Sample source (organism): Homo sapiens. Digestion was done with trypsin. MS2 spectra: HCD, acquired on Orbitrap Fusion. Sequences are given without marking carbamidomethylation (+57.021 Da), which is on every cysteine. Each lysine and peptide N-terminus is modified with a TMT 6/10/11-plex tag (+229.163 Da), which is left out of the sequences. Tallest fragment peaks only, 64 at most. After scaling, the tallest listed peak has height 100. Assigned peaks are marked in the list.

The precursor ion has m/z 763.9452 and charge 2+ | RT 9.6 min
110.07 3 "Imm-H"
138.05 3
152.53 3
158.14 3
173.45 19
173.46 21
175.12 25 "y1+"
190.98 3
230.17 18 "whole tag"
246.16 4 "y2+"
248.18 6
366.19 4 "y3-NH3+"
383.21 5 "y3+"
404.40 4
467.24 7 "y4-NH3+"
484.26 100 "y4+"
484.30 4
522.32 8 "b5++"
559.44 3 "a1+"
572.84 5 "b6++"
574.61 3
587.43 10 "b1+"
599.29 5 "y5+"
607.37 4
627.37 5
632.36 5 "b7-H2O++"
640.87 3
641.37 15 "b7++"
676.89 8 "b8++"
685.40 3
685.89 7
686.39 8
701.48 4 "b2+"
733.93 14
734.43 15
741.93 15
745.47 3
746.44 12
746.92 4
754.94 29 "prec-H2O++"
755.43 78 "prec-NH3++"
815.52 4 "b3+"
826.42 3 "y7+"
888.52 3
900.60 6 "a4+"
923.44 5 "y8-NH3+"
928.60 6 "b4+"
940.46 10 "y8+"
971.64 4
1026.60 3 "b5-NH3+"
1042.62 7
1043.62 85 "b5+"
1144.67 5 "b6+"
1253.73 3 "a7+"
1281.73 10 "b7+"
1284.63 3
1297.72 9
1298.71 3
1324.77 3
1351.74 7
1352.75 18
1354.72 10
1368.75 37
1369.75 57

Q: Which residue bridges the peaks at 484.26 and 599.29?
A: Peak-to-peak difference 115.03; matches aspartate (D), residue mass 115.03.

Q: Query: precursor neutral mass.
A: By the relation M = (m/z − 1.00728) × 2, M is 1525.876 Da.

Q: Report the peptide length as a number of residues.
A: It has 9 residues.

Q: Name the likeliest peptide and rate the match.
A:
1. KNNIDTHAR (99%)

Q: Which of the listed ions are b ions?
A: b1, b2, b3, b4, b5, b6, b7 and b8.

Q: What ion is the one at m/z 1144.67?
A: m/z 1144.67 is due to b6+, that is, the first 6 residues (KNNIDT), charge 1+.

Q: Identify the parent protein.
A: Nardilysin (NRDC, O43847), residues 357 to 365.

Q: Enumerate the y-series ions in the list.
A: y1, y2, y3, y4, y5, y7 and y8.